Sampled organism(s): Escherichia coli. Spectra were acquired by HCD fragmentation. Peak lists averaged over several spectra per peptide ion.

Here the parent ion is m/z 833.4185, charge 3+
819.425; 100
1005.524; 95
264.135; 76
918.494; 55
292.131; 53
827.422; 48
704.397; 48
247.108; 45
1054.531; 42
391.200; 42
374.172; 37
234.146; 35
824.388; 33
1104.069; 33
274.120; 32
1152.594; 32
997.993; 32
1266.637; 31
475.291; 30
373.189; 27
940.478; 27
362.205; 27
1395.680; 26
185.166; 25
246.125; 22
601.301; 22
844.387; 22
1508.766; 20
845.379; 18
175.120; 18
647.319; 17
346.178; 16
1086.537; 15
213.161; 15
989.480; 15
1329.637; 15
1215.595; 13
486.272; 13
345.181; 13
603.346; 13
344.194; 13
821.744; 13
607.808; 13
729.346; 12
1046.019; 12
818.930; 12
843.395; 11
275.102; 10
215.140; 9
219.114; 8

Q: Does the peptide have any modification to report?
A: Nope.

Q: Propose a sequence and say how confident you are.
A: QYVIDNEKLENFSVDTQLQSK
Confidence: 0.99

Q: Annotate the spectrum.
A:
819.425  y(7)
1005.524  y(9)
264.135  a(2)
918.494  y(8)
292.131  b(2)
827.422  prec-H2O³⁺
704.397  y(6)
1054.531  y(18)²⁺
391.200  b(3)
374.172  b(3)-NH3
234.146  y(2)
1104.069  y(19)²⁺
274.120  b(2)-H2O
1152.594  y(10)
997.993  y(17)²⁺
1266.637  y(11)
475.291  y(4)
373.189  b(3)-H2O
940.478  y(16)²⁺
362.205  y(3)
1395.680  y(12)
185.166  VI-CO internal
601.301  b(5)-H2O
844.387  b(7)-H2O
1508.766  y(13)
845.379  b(7)-NH3
213.161  VI internal
989.480  y(17)-NH3²⁺
1329.637  b(11)-NH3
1215.595  b(10)-NH3
486.272  b(4)-H2O
345.181  y(3)-NH3
603.346  y(5)
344.194  y(3)-H2O
607.808  b(10)-H2O²⁺
1046.019  y(18)-NH3²⁺
818.930  y(14)²⁺
275.102  b(2)-NH3

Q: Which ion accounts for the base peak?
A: Peak m/z 819.425 -> y(7): the last 7 residues (DTQLQSK), charge 1+.